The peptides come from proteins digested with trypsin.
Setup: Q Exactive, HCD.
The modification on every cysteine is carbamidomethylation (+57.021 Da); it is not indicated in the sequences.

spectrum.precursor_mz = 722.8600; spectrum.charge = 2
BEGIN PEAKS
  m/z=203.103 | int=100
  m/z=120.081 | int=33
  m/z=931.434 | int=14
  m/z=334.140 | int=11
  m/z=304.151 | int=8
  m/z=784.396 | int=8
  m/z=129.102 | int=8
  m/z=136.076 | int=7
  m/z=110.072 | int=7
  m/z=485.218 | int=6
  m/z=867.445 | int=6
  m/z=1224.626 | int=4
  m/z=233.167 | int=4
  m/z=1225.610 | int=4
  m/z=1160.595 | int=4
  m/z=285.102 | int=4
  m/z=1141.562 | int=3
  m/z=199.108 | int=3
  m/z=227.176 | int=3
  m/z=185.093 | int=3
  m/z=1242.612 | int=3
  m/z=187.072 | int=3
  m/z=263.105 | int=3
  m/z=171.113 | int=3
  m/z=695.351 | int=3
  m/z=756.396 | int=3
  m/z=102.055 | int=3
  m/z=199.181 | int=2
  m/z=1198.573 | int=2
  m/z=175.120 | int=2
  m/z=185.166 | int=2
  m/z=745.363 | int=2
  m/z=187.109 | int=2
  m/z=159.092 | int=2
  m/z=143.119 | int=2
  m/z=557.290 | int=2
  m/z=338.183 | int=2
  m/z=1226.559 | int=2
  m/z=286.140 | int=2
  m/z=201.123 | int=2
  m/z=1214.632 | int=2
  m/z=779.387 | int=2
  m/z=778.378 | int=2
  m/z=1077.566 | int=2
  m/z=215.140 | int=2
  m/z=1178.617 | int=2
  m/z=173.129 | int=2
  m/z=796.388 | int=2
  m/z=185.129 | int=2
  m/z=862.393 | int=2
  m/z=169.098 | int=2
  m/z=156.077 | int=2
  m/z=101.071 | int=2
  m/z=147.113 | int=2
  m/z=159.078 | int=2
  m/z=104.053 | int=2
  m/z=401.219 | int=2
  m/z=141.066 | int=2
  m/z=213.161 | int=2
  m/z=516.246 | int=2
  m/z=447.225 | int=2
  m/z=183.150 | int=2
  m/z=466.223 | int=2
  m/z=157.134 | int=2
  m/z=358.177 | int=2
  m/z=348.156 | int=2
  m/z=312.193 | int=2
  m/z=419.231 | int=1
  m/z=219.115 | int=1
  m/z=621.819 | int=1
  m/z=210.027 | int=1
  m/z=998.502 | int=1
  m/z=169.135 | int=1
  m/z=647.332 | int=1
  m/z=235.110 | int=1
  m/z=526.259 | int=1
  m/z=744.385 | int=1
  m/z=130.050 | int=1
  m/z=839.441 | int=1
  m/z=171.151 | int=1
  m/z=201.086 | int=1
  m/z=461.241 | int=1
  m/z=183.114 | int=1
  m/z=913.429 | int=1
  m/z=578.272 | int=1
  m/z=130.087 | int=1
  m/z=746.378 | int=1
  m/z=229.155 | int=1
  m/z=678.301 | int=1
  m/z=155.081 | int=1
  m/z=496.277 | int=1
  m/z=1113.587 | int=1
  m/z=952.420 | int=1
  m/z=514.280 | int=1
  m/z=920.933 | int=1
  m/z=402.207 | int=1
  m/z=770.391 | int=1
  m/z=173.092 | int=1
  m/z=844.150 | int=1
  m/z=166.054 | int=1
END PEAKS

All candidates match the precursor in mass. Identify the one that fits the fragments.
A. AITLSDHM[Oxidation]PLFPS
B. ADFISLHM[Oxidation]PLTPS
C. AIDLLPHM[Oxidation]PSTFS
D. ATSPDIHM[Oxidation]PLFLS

B, sequence ADFISLHM[Oxidation]PLTPS. Tally of matched b and y ions: 4 for A, 14 for B, 1 for C and 1 for D.

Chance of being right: 99%
Annotation:
203.103	y2
304.151	y3
514.280	y5
998.502	y9
187.072	b2
334.140	b3
447.225	b4
647.332	b6
784.396	b7
931.434	b8
466.223	b8(2+)
1141.562	b10
1242.612	b11
621.819	b11(2+)
185.093	y2-H2O
286.140	y3-H2O
496.277	y5-H2O
516.246	b5-H2O
913.429	b8-H2O
1178.617	b11-CH4SO
1224.626	b11-H2O
159.078	a2
419.231	a4
1214.632	a11
171.113	TP-CO internal
173.129	IS-CO internal
183.114	IS-H2O internal
199.108	TP internal
201.123	IS internal
215.140	LT internal
263.105	DF internal
285.102	HM[Oxidation] internal
312.193	PLT internal
338.183	SLH internal
485.218	SLHM[Oxidation] internal
104.053	immonium M
110.072	immonium H
120.081	immonium F